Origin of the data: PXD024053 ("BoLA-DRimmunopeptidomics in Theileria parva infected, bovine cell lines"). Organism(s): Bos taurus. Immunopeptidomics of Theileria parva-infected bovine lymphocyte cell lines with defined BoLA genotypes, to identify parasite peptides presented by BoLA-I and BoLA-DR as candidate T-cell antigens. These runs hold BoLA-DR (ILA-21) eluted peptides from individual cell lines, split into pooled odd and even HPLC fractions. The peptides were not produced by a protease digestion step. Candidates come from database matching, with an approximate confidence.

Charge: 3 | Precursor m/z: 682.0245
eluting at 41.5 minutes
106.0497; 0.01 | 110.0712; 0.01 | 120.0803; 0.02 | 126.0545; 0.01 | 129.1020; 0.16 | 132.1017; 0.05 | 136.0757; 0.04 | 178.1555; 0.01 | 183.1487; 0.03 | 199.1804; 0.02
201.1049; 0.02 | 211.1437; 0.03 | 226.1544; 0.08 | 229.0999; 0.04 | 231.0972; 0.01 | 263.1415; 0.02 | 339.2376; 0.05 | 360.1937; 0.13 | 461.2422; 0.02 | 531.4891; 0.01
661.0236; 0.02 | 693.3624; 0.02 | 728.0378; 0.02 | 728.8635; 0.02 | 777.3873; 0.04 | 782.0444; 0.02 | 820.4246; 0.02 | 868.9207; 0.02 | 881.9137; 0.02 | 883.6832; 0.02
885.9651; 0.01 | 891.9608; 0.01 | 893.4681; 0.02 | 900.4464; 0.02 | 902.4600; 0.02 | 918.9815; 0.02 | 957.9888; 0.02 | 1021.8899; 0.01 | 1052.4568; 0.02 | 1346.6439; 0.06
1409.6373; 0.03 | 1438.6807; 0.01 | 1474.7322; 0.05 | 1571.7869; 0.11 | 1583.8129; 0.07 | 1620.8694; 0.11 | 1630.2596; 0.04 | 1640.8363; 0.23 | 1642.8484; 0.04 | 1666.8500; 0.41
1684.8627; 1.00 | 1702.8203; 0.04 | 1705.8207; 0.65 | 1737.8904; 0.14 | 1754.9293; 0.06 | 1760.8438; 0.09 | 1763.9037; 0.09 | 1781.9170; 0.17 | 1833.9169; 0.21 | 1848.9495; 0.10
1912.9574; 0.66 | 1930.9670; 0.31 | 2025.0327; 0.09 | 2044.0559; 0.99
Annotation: y1 132.1017 | a2 183.1487 | internal PM-CO 201.1049 | b2 211.1437 | internal PK 226.1544 | internal PM 229.0999 | y2 263.1415 | b3 339.2376 | y3 360.1937 | y4 461.2422 | y8-CH4SO 902.4600 | y12 1409.6373 | b14 1583.8129 | b15-CH4SO 1620.8694 | b15-H2O 1666.8500 | b15 1684.8627 | y15 1705.8207 | b16-H2O 1763.9037 | b16 1781.9170 | y16 1833.9169 | b17-CH4SO 1848.9495 | b17 1912.9574 | y17 1930.9670 | prec 2044.0559
Likeliest peptide: LPKPAKPMSQM[Oxidation]RMATPML
Chance of being right: 35%
Runners-up: LPKPAKPM[Oxidation]SQMRMATPML 35%; LPKPAKPMSQMRM[Oxidation]ATPML 20%
The peaks do not settle the modification site.
Neutral mass: 2043.052 Da